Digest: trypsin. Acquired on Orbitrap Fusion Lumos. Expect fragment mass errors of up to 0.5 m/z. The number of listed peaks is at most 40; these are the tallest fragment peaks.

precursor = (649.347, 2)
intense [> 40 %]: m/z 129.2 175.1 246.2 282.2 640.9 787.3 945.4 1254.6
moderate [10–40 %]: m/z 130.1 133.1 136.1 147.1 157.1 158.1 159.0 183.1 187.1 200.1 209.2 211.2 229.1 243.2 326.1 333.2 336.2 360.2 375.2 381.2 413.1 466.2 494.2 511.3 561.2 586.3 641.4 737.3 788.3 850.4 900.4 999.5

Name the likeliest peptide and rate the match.
1. (carb)-RVVLPEGEEAR (good, 90%)

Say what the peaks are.
157.1 -> y1-H2O; 158.1 -> y1-NH3; 175.1 -> y1; 200.1 -> b1; 229.1 -> y2-NH3; 246.2 -> y2; 282.2 -> b2-NH3; 375.2 -> y3; 381.2 -> b3-NH3; 494.2 -> b4-NH3; 511.3 -> b4; 561.2 -> y5; 737.3 -> b6; 787.3 -> y7; 788.3 -> y7 isotope; 900.4 -> y8; 999.5 -> y9

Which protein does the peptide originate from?
NADP-dependent malic enzyme (maeB, P76558), residues 444 to 454.

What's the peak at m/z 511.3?
m/z 511.3 represents b4, namely the first 4 residues (RVVL), charge 1+.